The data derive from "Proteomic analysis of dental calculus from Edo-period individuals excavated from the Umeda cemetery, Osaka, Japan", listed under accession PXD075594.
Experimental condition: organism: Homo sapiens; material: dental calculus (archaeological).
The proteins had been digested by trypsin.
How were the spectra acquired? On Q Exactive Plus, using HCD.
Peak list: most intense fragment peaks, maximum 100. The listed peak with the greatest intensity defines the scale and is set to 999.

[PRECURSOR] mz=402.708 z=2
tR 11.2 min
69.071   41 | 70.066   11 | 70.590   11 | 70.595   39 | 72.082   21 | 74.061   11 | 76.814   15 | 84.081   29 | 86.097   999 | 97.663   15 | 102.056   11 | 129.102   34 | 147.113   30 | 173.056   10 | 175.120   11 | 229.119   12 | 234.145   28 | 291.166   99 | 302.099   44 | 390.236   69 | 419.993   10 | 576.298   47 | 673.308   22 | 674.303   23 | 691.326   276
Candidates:
* IDGEVGSK - 99%
PTMs: none; Chemical formula: C33H57N9O14; Calculated mass: 803.4025 Da; Intensity explained: 90%; Bonds covered: 6 of 7; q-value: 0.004; Order not fixed by the main ion series: G3-E4
Matched peaks:
72.082: Imm-V
84.081: Imm-K-NH3
86.097: Imm-L/I
102.056: Imm-E
129.102: y1-H2O
147.113: y1
173.056: internal DG
229.119: b2
234.145: y2
291.166: y3
302.099: internal DGE
390.236: y4
576.298: y6
674.303: y7-NH3
691.326: y7